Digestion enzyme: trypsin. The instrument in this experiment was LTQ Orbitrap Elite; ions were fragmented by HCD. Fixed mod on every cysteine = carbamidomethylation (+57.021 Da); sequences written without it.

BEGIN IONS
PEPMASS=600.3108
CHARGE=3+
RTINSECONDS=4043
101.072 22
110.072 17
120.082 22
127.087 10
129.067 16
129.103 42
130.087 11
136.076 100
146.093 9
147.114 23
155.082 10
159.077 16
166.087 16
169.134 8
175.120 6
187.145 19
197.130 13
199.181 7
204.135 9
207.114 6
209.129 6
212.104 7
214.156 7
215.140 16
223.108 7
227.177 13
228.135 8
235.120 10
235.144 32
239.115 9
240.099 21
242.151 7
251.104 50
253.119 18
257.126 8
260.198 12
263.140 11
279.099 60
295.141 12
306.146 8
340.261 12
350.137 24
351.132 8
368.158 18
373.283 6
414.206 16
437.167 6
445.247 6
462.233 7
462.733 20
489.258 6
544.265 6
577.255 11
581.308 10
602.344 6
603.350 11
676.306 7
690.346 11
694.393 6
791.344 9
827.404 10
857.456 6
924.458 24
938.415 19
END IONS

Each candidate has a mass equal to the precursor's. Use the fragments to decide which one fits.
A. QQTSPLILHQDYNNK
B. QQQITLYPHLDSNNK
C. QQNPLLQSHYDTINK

B - QQQITLYPHLDSNNK.

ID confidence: 0.99
Matched peaks:
101.072: a1+
110.072: imm(H)
129.103: y1-H2O+
130.087: y1-NH3+
136.076: imm(Y)
147.114: y1+
223.108: y4-NH3++
239.115: b2-H2O+
240.099: b2-NH3+
257.126: b2+
368.158: b3-NH3+
414.206: y7++
462.233: y4+
462.733: y8++
544.265: y9++
577.255: y5+
581.308: b5-H2O+
690.346: y6+
694.393: b6-H2O+
827.404: y7+
857.456: b7-H2O+
924.458: y8+